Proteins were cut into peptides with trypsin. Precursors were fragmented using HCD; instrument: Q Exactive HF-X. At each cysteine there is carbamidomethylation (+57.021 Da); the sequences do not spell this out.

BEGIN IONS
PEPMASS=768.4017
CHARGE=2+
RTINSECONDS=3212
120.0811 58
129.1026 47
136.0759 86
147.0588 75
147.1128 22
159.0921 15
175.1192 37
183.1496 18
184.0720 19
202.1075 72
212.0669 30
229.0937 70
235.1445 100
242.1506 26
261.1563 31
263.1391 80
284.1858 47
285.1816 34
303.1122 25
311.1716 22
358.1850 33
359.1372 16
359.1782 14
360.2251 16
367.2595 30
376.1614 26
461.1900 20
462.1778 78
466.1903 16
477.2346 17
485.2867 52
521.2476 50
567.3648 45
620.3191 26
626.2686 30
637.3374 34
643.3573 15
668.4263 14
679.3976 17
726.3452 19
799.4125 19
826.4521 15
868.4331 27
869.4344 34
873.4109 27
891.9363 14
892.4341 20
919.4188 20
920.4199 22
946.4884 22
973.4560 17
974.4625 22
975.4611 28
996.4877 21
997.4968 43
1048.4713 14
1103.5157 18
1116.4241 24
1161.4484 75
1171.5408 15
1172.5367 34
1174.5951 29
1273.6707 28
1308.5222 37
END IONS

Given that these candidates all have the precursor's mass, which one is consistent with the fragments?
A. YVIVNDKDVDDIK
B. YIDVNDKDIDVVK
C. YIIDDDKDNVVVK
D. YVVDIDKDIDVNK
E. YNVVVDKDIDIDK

Which one? D, YVVDIDKDIDVNK. Compare the matched b and y ions: 4 for A, 1 for B, 1 for C, 9 for D and 1 for E.

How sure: confident, 99%
Fragment matches:
mz,ion
129.1026,y1-H2O
136.0759,imm Y
147.1128,y1
235.1445,a2
261.1563,y2
263.1391,b2
360.2251,y3
477.2346,b4
637.3374,y11²⁺
946.4884,y8
1174.5951,y10
1273.6707,y11